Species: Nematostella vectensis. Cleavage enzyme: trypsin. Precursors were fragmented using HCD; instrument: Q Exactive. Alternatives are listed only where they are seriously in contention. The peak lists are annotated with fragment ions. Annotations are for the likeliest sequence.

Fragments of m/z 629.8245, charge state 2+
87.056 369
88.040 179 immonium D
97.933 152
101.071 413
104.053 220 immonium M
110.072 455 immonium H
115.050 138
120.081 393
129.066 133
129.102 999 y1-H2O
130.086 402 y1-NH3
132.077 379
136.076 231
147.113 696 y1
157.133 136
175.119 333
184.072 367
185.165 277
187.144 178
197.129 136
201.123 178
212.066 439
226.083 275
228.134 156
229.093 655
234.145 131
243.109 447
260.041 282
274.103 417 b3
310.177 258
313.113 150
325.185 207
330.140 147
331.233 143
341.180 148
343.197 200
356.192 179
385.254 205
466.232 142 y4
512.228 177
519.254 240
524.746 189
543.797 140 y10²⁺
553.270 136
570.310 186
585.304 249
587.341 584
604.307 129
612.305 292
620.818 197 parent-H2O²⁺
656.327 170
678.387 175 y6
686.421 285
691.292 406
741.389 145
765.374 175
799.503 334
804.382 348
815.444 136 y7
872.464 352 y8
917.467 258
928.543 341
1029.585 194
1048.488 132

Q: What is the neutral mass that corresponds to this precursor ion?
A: Computed: 1257.634 Da. Method: (m/z − 1.00728) × 2.

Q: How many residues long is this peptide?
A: Number of residues: 12.

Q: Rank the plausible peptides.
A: GDTIGHIVSTMK
Confidence in the match: 99%

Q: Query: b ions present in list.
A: b3.

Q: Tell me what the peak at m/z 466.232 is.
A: The ion at m/z 466.232 is y4, corresponding to the last 4 residues (STMK), charge 1+.